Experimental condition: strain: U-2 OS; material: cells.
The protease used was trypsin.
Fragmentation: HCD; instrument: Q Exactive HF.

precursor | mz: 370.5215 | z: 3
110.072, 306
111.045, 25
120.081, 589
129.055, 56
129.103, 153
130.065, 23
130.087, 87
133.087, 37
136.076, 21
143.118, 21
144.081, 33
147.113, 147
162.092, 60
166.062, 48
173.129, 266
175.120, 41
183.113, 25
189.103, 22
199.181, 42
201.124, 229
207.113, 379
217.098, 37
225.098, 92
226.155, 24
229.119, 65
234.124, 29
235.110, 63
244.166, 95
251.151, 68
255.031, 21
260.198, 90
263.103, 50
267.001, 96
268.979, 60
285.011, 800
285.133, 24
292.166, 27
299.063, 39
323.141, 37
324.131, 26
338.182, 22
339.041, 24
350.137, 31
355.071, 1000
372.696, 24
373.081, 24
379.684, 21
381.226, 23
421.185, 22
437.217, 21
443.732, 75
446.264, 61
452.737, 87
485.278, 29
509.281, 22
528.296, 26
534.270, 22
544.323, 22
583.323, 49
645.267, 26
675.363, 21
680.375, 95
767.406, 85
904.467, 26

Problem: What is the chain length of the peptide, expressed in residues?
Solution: The peptide has 9 residues.

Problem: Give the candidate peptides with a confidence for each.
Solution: SIM[+15.9949]SFFHPK
ID confidence: confident

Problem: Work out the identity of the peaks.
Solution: 147.113 (y_1+ +K) | 244.166 (y_2+ +P) | 381.226 (y_3+ +H) | 528.296 (y_4+ +F) | 675.363 (y_5+ +F) | 338.182 (y_5++) | 201.124 (b_2+ +SI) | 129.103 (y_1-H2O+) | 130.087 (y_1-NH3+) | 226.155 (y_2-H2O+) | 372.696 (y_6-H2O++) | 183.113 (b_2-H2O+) | 173.129 (a_2+) | 110.072 (imm. H) | 120.081 (imm. F)
Likely co-fragmented peptide: SFDLIHSPHGELK, charge 4, m/z 370.70; its peaks: 235.110 (b_2+) | 260.198 (y_2+) | 350.137 (b_3+) | 446.264 (y_4+) | 583.323 (y_5+) | 680.375 (y_6+) | 767.406 (y_7+) | 904.467 (y_8+)